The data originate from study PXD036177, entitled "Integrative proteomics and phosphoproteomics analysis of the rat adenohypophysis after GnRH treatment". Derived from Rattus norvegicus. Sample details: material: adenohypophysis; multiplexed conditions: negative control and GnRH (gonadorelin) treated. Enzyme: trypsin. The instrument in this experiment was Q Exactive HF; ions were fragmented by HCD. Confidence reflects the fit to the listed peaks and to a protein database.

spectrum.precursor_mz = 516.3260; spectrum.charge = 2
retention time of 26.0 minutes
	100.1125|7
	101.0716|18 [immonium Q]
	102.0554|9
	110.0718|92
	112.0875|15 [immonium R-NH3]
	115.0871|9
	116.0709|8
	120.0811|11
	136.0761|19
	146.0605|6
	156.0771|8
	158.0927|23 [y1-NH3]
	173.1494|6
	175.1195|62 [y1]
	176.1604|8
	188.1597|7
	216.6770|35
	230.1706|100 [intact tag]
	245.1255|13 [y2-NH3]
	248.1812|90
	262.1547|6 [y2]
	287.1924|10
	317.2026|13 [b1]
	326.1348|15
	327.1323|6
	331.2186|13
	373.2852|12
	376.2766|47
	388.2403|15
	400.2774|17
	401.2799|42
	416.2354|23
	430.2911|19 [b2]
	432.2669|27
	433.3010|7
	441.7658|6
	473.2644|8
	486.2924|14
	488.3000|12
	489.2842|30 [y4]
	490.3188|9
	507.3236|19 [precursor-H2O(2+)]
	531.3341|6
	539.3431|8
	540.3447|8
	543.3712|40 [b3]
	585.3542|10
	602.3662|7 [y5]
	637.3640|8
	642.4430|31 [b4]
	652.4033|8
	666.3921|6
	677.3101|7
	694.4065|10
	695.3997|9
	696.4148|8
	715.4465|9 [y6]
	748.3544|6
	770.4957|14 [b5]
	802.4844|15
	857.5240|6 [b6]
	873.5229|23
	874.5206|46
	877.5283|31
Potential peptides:
* (+229.16)-SLLVQSR | secure, 98%
Mods: a TMT 6/10/11-plex tag on the N-terminus
Elemental formula: C42[13C]4H83N12[15N]O13
Backbone bonds with an ion: 6 of 6
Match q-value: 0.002
Species: Rattus norvegicus
Neutral mass: 1030.637 Da
Stretches of unproven order: none